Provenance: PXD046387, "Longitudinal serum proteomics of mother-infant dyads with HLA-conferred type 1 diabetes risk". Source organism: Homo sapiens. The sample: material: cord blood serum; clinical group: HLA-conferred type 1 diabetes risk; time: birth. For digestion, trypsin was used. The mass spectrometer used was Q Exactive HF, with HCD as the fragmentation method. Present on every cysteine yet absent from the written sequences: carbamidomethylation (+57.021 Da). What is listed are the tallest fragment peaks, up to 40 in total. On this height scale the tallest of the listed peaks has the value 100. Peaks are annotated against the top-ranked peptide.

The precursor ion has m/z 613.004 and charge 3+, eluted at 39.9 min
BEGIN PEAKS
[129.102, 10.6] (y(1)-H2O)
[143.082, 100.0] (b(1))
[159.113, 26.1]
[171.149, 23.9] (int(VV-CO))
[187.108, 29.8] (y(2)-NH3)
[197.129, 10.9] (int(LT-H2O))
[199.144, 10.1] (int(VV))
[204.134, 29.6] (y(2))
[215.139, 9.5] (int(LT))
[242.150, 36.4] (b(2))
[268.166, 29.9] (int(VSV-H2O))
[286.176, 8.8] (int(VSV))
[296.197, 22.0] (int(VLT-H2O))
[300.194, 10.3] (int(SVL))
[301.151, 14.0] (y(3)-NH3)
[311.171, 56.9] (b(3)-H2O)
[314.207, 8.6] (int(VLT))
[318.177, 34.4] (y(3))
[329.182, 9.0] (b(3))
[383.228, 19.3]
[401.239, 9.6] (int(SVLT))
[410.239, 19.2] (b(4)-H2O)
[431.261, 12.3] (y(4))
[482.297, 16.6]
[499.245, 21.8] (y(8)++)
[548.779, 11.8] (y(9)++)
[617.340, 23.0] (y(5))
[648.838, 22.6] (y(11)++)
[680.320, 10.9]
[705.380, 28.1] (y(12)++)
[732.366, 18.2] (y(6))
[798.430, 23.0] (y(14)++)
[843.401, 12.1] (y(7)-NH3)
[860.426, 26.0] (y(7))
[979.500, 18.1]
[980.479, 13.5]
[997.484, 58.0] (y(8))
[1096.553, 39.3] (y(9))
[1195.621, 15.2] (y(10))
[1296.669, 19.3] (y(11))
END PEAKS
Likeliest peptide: (+43.01)-VVSVLTVVHQDWLNGK
Assignment confidence: 80%
Alternatives: none found
Neutral mass: 1835.990 Da